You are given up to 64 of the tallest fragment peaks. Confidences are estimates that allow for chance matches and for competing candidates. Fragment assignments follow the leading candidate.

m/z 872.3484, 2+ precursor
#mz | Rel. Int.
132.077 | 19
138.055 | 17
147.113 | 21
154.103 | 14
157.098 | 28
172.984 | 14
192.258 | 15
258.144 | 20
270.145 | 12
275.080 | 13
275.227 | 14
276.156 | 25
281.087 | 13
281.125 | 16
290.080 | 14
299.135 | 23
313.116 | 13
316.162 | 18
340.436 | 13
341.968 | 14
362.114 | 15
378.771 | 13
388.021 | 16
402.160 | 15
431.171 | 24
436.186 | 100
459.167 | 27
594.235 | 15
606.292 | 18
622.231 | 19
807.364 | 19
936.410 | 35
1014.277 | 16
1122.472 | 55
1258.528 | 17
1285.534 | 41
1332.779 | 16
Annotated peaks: 147.113 is y1, 157.098 is a2, 258.144 is y2-H2O, 275.080 is int NC(cam), 276.156 is y2, 281.125 is b3-H2O, 290.080 is int C(cam)E, 299.135 is b3, 362.114 is int SNC(cam), 402.160 is int ESNA, 431.171 is a4, 436.186 is y3, 459.167 is b4, 594.235 is a5, 606.292 is y5, 622.231 is b5, 807.364 is y7, 936.410 is y8, 1122.472 is y10, 1285.534 is y11
Leading candidate: PSNC(cam)YGEESNAVC(cam)EK
Confidence: 99%
Modified residues: carbamidomethylation on C4 and carbamidomethylation on C13 | Mass error: -3.1 ppm | Cleavages seen: 9 of 14 | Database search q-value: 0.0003 | Protein match: Alpha-2-macroglobulin (A2M, Q7SIH1) | Protein positions: 275-289 | Specificity: one end was not made by the enzyme | Order taken from the database: P1-N3, G6-E7, S9-N10, A11-V12

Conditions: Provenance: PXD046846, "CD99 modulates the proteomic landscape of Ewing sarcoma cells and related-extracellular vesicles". Taxon: Homo sapiens. The sample: strain: TC-71; material: extracellular vesicles from cell culture medium; health: Ewing sarcoma; medium: IMDM with 10% vesicle-depleted fetal bovine serum; time: 24 h conditioning; extract: RIPA lysate, tryptic digest. Protein digestion was performed with trypsin. Source instrument: Q Exactive.